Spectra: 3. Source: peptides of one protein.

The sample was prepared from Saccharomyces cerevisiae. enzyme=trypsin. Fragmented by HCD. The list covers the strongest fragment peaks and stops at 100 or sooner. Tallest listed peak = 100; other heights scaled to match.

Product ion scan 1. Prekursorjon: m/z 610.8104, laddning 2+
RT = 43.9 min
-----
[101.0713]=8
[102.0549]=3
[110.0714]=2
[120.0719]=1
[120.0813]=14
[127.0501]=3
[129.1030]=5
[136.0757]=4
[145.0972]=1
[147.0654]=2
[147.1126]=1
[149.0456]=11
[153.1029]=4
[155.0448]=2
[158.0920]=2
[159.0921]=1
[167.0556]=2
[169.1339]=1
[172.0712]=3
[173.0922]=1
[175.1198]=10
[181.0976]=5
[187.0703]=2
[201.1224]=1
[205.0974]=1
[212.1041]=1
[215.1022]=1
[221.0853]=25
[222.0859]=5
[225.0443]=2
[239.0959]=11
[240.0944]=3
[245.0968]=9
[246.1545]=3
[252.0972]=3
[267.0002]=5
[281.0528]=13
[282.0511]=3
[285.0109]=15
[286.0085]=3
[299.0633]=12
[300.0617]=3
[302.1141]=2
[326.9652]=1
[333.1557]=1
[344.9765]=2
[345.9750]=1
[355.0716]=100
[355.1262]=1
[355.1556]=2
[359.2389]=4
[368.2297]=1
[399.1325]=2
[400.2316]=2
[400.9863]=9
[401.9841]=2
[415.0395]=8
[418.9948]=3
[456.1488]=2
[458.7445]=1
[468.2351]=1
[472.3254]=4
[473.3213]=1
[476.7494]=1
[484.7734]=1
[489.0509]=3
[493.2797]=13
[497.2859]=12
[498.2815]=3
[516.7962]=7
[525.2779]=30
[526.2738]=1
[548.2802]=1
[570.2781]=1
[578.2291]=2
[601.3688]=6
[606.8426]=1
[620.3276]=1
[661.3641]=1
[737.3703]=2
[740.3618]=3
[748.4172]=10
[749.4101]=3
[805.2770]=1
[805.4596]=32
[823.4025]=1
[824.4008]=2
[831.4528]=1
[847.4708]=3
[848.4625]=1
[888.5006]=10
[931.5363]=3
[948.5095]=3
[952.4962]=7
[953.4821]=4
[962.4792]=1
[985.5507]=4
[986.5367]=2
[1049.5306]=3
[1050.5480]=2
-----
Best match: GNPM(+15.99)GFEIIAR
Posterior probability: 99%
Alternatives: -
Peak annotations:
| m/z | ion |
|---|---|
| 102.0549 | imm. E |
| 120.0813 | imm. F |
| 155.0448 | b2-NH3 |
| 158.0920 | y1-NH3 |
| 172.0712 | b2 |
| 175.1198 | y1 |
| 246.1545 | y2 |
| 252.0972 | b3-NH3 |
| 359.2389 | y3 |
| 399.1325 | b4-NH3 |
| 468.2351 | y8-NH3(2+) |
| 472.3254 | y4 |
| 476.7494 | y8(2+) |
| 493.2797 | y9-CH4SO(2+) |
| 525.2779 | y9(2+) |
| 578.2291 | int. PM(+15.99)GFE |
| 601.3688 | y5 |
| 805.4596 | y7 |
| 888.5006 | y8-CH4SO |
| 952.4962 | y8 |
| 985.5507 | y9-CH4SO |

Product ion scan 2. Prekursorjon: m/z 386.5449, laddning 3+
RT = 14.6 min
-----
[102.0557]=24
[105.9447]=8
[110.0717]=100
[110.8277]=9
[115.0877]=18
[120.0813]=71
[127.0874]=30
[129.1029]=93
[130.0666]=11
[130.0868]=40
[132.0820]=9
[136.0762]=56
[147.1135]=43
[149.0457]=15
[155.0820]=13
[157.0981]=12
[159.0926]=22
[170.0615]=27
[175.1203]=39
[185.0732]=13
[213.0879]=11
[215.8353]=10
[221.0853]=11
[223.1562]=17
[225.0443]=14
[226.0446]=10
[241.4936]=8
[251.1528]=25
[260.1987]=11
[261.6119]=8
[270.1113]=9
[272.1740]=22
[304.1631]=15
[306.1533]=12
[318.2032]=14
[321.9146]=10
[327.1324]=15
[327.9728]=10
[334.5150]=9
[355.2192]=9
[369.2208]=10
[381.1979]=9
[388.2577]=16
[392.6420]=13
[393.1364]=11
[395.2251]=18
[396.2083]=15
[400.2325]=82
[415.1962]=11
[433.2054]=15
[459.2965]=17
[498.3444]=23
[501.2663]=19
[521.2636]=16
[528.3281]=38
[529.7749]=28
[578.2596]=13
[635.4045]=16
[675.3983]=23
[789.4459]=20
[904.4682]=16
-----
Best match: VGPDNFKPQR
Posterior probability: 90%
Alternatives: -
Peak annotations:
| m/z | ion |
|---|---|
| 120.0813 | imm. F |
| 129.1029 | a2 |
| 157.0981 | b2 |
| 175.1203 | y1 |
| 270.1113 | int. GPD |
| 327.1324 | int. PDN |
| 334.5150 | y8(3+) |
| 395.2251 | y6(2+) |
| 400.2325 | y3 |
| 501.2663 | y8(2+) |
| 521.2636 | y9-NH3(2+) |
| 528.3281 | y4 |
| 529.7749 | y9(2+) |
| 675.3983 | y5 |
| 789.4459 | y6 |
| 904.4682 | y7 |

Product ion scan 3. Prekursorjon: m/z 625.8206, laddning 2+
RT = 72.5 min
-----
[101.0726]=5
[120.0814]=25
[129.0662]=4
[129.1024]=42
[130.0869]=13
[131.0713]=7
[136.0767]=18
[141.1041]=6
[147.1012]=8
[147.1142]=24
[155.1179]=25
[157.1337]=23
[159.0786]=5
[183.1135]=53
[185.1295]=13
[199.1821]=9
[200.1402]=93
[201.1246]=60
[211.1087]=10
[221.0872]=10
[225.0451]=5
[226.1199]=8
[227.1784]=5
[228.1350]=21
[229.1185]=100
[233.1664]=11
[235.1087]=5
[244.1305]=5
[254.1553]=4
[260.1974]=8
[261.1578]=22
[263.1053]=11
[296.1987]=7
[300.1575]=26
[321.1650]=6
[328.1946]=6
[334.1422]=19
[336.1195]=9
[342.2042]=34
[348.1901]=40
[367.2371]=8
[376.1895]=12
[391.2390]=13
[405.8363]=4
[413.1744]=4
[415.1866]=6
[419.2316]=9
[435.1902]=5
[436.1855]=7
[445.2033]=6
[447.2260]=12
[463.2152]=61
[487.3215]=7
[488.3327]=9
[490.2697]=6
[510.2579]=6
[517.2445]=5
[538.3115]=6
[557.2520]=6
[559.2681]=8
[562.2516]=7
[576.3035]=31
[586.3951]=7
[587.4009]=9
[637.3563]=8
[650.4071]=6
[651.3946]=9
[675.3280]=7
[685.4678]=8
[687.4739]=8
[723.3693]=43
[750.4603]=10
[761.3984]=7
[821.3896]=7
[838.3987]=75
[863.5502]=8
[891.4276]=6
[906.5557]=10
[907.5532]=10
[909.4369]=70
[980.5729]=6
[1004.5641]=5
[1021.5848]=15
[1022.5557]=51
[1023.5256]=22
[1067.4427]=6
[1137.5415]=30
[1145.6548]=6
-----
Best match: LDLADFIDSNK
Posterior probability: 99%
Alternatives: -
Peak annotations:
| m/z | ion |
|---|---|
| 120.0814 | imm. F |
| 129.1024 | y1-H2O |
| 130.0869 | y1-NH3 |
| 147.1142 | y1 |
| 157.1337 | int. LA-CO |
| 185.1295 | int. LA |
| 201.1246 | a2 |
| 211.1087 | b2-H2O |
| 229.1185 | b2 |
| 235.1087 | int. DF-CO |
| 244.1305 | y2-NH3 |
| 261.1578 | y2 |
| 263.1053 | int. DF |
| 300.1575 | int. DLA |
| 334.1422 | int. ADF |
| 342.2042 | b3 |
| 348.1901 | y3 |
| 376.1895 | int. DFI |
| 415.1866 | int. DLAD |
| 445.2033 | y4-H2O |
| 447.2260 | int. LADF |
| 463.2152 | y4 |
| 510.2579 | b5-H2O |
| 559.2681 | y5-NH3 |
| 576.3035 | y5 |
| 675.3280 | b6 |
| 723.3693 | y6 |
| 838.3987 | y7 |
| 891.4276 | y8-H2O |
| 909.4369 | y8 |
| 1137.5415 | y10 |

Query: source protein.
Ribosome assembly protein RSM22, mitochondrial (RSM22, P36056).

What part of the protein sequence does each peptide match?
LDLADFIDSNK (27-37), VGPDNFKPQR (154-163), GNPMGFEIIAR (312-322).

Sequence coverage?
Coverage by residue: 32 of 628 (5%).